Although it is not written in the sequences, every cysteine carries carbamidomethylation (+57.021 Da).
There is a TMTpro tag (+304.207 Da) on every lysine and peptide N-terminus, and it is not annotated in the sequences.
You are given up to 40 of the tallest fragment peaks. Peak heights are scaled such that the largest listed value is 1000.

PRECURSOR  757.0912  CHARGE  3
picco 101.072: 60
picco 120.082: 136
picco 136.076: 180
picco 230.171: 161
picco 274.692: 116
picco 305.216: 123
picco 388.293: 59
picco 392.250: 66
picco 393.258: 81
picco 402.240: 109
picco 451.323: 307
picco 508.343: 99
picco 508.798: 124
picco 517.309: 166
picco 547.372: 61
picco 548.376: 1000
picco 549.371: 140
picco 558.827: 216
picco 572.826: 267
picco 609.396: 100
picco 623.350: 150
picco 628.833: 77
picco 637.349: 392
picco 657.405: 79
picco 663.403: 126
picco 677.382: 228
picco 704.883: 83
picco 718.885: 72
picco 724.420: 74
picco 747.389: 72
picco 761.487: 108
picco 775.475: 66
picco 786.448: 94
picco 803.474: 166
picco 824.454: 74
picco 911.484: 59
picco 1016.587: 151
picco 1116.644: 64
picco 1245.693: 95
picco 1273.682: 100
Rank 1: RAAAEVNQEYGLDPK
Confidence: very strong
PTMs: only the fixed ones
Molecular formula: C87[13C]14H163N23[15N]4O31
Theoretical neutral mass: 2268.2359 Da
Precursor error: +7.0 ppm
Intensity explained: 64%
Protein's organism: Mus musculus
What each peak is:
101.072: imm. Q
136.076: imm. Y
274.692: y2^2
305.216: intact tag
402.240: b5^2
451.323: y1
508.798: b7^2
548.376: y2
572.826: b8^2
628.833: b9-17^2
637.349: b9^2
657.405: b4-17
663.403: y3
718.885: b10^2
747.389: b11^2
775.475: a5
786.448: b5-17
803.474: b5
1016.587: b7
1245.693: a9
1273.682: b9

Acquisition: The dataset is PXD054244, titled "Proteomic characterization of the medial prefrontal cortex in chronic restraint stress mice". The sample analysed here came from Mus musculus. The digestion used trypsin. The data come from Orbitrap Fusion Lumos.